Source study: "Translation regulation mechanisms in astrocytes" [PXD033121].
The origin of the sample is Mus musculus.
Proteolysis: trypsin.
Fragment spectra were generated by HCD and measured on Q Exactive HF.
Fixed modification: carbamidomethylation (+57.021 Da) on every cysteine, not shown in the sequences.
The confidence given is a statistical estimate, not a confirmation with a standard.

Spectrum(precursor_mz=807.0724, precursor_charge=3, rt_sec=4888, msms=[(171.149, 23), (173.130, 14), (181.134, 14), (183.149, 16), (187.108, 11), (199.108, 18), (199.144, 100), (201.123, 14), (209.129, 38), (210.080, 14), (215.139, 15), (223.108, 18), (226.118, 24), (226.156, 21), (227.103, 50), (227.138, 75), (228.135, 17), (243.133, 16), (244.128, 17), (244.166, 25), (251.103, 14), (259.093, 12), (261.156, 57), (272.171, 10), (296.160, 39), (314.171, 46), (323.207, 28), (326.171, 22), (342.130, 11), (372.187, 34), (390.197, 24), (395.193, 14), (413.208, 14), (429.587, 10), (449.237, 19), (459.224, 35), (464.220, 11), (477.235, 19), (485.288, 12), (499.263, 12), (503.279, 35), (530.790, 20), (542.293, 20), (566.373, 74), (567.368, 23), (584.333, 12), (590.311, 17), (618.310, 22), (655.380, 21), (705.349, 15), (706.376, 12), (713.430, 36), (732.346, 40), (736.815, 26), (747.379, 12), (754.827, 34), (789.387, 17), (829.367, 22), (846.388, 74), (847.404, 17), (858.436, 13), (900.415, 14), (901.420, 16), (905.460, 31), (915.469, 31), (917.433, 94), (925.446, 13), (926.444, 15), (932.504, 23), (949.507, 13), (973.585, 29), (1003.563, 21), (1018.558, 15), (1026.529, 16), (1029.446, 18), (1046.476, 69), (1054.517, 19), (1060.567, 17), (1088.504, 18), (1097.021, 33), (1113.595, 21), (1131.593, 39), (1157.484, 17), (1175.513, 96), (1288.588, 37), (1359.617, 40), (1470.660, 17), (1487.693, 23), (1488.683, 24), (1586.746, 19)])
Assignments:
y2 261.156
y3 390.197
y4 503.279
y5 618.310
y6 732.346
y7 846.388
y8 917.433
y8++ 459.224
y9 1046.476
y10 1175.513
y11 1288.588
y12 1359.617
y13 1487.693
y14 1586.746
y19++ 1097.021
b2 227.138
b3 314.171
b4 477.235
b5 590.311
b6 705.349
b8 932.504
b9 1060.567
b9++ 530.790
b10 1131.593
y2-NH3 244.128
y3-H2O 372.187
y7-NH3 829.367
y8-NH3 900.415
y9-NH3 1029.446
y13-NH3 1470.660
y19-NH3++ 1088.504
b2-H2O 209.129
b3-H2O 296.160
b8-NH3 915.469
b10-H2O 1113.595
a2 199.144
a4 449.237
LE-CO internal 215.139
SY-CO internal 223.108
VQ internal 228.135
LE internal 243.133
SY internal 251.103
EE internal 259.093
y8-NH3 iso1 901.420
Proposed peptide: [+42.0106]-LASYLDKVQALEEANNDLENK
How sure: 80%
Measured neutral mass: 2418.195 Da